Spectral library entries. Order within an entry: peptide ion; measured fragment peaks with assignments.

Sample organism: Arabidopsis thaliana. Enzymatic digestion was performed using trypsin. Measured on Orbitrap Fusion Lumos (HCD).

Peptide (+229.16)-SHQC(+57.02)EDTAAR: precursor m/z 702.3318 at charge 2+
(110.071 66) [immonium H]  (158.093 112) [y1-NH3]  (159.133 66)  (175.119 526) [y1]  (176.160 53)
(178.314 174)  (188.160 83)  (229.130 121) [y2-NH3]  (230.171 422) [intact tag]  (246.156 48) [y2]
(259.141 48)  (266.125 43) [internal HQ]  (276.102 70)  (289.208 110) [a1]  (291.664 44)
(300.168 42) [y3-NH3]  (317.202 238) [b1]  (327.130 47)  (357.682 55)  (371.680 94)
(374.215 62)  (390.696 47)  (400.232 47) [y4-H2O]  (418.242 999) [y4]  (426.267 129) [a2]
(436.201 62) [b5^2]  (436.251 48) [b2-H2O]  (454.262 284) [b2]  (471.289 52)  (493.715 277) [b6^2]
(522.226 55)  (526.721 45)  (533.269 147) [y5]  (535.233 324) [b7-H2O^2]  (544.237 153) [b7^2]
(554.326 64) [a3]  (570.753 66) [b8-H2O^2]  (579.757 63) [b8^2]  (582.320 201) [b3]  (658.333 51)
(662.310 66) [y6]  (670.223 48)  (680.320 52)  (684.348 46)  (693.326 121) [parent-H2O^2]
(693.822 181) [parent-NH3^2]  (714.357 46) [a4]  (742.351 62) [b4]  (822.342 202) [y7]  (832.353 56)
(843.399 53) [a5]  (871.393 118) [b5]  (932.386 70) [y8-H2O]  (933.379 82) [y8-NH3]  (950.400 209) [y8]
(986.420 445) [b6]  (1069.455 57) [b7-H2O]  (1087.460 272) [b7]  (1158.505 151) [b8]  (1174.490 216)
(1228.509 125)  (1229.517 169)  (1245.526 314)  (1246.528 695)
Est. probability: 99%

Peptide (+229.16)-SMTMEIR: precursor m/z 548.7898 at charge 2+
(110.071 207)  (112.087 31) [immonium R-NH3]  (115.087 33)  (116.071 32)  (136.076 62)
(148.643 52)  (148.648 48)  (158.092 136) [y1-NH3]  (175.119 461) [y1]  (178.307 163)
(178.317 70)  (230.170 417) [intact tag]  (248.181 104)  (255.145 94)  (270.163 61)
(271.177 115) [y2-NH3]  (272.172 50)  (288.203 859) [y2]  (317.203 99) [b1]  (341.698 92)
(374.719 32)  (376.276 143)  (420.248 31) [a2]  (433.298 163)  (446.924 53)
(448.243 92) [b2]  (448.276 160)  (462.271 33)  (462.771 41)  (470.782 31)
(505.318 54)  (512.303 33)  (526.297 53)  (526.806 34)  (527.335 42)
(531.279 31) [b3-H2O]  (533.783 33)  (539.783 53) [parent-H2O^2]  (540.286 68) [parent-H2O^2 13C]  (545.330 52)
(558.833 72)  (604.390 33)  (615.375 34)  (630.404 81)  (652.336 77) [a4]
(662.321 44) [b4-H2O]  (680.332 334) [b4]  (682.389 41)  (725.396 65)  (755.444 87)
(780.374 95) [y6]  (781.380 214) [a5]  (808.369 46)  (809.374 999) [b5]  (826.525 71)
(867.406 105)  (868.523 35)  (921.426 39)  (922.445 85)  (938.445 157)
(939.445 475)  (939.550 31)  (940.564 72)  (942.452 246)
Est. probability: 85%
Other candidates: (+229.16)-SMTMELR	5%

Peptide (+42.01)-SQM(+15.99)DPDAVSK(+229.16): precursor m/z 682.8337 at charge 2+
(112.039 47)  (175.119 146)  (175.156 28)  (178.311 169)  (195.076 64)
(212.103 60)  (213.087 103) [internal DP]  (217.064 30)  (230.170 369) [intact tag]  (240.098 433) [b2-H2O]
(258.108 81) [b2]  (259.075 108)  (263.069 96) [internal M(+15.99)D]  (276.102 34) [internal QM(+15.99)]  (284.124 169) [internal PDA]
(309.119 38)  (310.103 56)  (322.187 39)  (328.114 64) [internal DPD]  (333.216 50)
(337.188 34)  (355.197 65)  (361.211 142)  (373.118 91)  (374.102 139)
(376.276 269) [y1]  (387.133 90) [b3-H2O]  (391.129 96) [internal QM(+15.99)D]  (399.152 45) [internal DPDA]  (405.144 58) [b3]
(421.135 41)  (438.163 58)  (456.174 33) [b4-CH4SO]  (462.306 30)  (463.308 999) [y2]
(475.149 32) [internal M(+15.99)DPD]  (484.151 40)  (485.134 65)  (502.160 147) [b4-H2O]  (508.280 91)
(520.173 29) [b4]  (526.290 185)  (544.367 29) [y3-H2O]  (562.377 371) [y3]  (583.268 31)
(585.017 33)  (585.350 32)  (622.359 203)  (633.414 368) [y4]  (640.371 40)
(664.381 37)  (665.365 524)  (697.220 33)  (748.441 184) [y5]  (827.484 49) [y6-H2O]
(844.489 39)  (845.494 881) [y6]  (858.120 90)  (858.453 43)  (858.788 53)
(960.521 194) [y7]  (977.437 44)  (1043.553 31) [y8-CH4SO]  (1044.558 38) [y8-CH4SO 13C]
Est. probability: 99%

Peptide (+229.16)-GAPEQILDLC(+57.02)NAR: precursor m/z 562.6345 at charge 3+
(110.071 35)  (133.043 26) [immonium C(cam)]  (136.076 50)  (175.119 121) [y1]  (178.311 111)
(182.081 29)  (183.113 25)  (197.128 28)  (201.123 29) [internal LD-CO]  (227.102 39) [internal PE]
(228.144 79) [y2-H2O]  (229.118 38) [internal LD]  (230.170 146) [intact tag]  (248.181 32)  (275.081 23) [internal C(+57.02)N]
(278.668 40)  (292.666 154)  (301.179 50)  (330.234 33) [a2]  (331.219 23)
(343.172 35) [y3-NH3]  (343.254 30)  (355.161 53) [internal PEQ]  (356.695 70)  (358.229 553) [b2]
(359.212 26)  (360.199 50) [y3]  (376.276 118)  (396.733 35)  (400.277 24)
(446.245 24)  (503.204 31) [y4-NH3]  (520.230 216) [y4]  (531.353 26)  (534.329 28)
(556.330 54) [a4]  (583.323 29)  (584.324 487) [b4]  (601.351 55)  (633.314 430) [y5]
(637.358 27)  (684.388 134) [a5]  (686.402 44)  (711.381 50)  (712.383 999) [b5]
(722.391 32)  (723.397 49)  (725.402 37)  (729.377 42)  (731.316 23) [y6-NH3]
(743.412 54)  (748.341 722) [y6]  (750.438 26)  (765.469 35)  (797.473 40) [a6]
(825.467 173) [b6]  (836.479 71)  (856.500 27)  (861.424 557) [y7]  (949.561 29)
(965.554 57)  (966.553 126)  (974.509 147) [y8]  (1053.576 38) [b8]
Est. probability: 99%

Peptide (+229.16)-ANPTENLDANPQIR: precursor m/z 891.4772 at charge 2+
(138.055 115)  (148.630 48)  (148.639 66)  (148.648 114)  (148.657 46)
(159.092 64)  (175.119 63) [y1]  (175.156 76)  (178.305 46)  (178.314 107)
(188.160 52)  (204.087 100)  (220.150 63)  (226.119 58)  (230.170 703) [intact tag]
(273.213 65) [a1]  (301.208 155) [b1]  (331.219 110)  (333.236 89)  (376.276 791)
(387.256 63) [a2]  (403.205 77)  (415.251 213) [b2]  (433.298 290)  (446.245 999)
(446.320 64)  (488.295 76)  (489.360 354)  (496.288 92) [y4-NH3]  (504.335 190)
(513.315 81) [y4]  (516.288 54)  (531.334 87)  (559.330 649)  (561.345 118)
(602.445 484)  (644.420 60)  (662.395 95)  (672.414 638)  (689.443 49)
(690.420 196)  (698.395 289) [y6]  (717.472 142)  (734.433 99)  (735.431 181)
(742.394 60) [b5]  (791.462 191)  (813.421 54) [y7]  (818.521 50)  (847.531 121)
(856.437 52) [b6]  (860.529 57)  (861.534 59)  (873.542 863)  (882.961 107) [parent-NH3^2]
(1040.549 75) [y9]  (1084.547 157) [b8]  (1155.580 50) [b9]  (1269.627 81) [b10]  (1367.692 227) [y12]
(1481.727 73) [y13]  (1552.779 47)  (1623.797 53)  (1624.813 124)
Est. probability: 90%